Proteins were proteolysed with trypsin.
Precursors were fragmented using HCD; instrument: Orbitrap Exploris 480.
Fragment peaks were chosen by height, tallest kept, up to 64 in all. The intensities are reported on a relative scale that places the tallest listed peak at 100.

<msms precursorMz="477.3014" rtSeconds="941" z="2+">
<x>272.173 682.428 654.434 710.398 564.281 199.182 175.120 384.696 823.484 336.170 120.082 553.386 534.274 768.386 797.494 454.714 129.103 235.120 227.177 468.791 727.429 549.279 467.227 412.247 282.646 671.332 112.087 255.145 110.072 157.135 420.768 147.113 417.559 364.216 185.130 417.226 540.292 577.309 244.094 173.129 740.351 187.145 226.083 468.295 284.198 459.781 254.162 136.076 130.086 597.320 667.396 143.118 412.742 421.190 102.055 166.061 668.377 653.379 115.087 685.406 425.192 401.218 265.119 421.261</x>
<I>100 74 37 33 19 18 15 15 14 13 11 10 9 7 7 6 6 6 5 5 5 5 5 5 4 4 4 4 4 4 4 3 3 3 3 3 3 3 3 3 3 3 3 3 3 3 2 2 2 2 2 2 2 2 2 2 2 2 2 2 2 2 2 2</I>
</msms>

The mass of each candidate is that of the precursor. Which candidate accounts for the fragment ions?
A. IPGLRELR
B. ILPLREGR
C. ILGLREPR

It is C, ILGLREPR.

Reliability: very high
Peak assignments:
  175.120 y1
  272.173 y2
  401.218 y3
  727.429 y6
  364.216 y6^2+
  227.177 b2
  284.198 b3
  553.386 b5
  682.428 b6
  254.162 y2-18
  255.145 y2-17
  540.292 y4-17
  653.379 y5-17
  710.398 y6-17
  823.484 y7-17
  412.247 y7-17^2+
  199.182 a2
  654.434 a6
  468.295 prec-18^2+
  468.791 prec-17^2+
  102.055 imm E
  112.087 imm R-17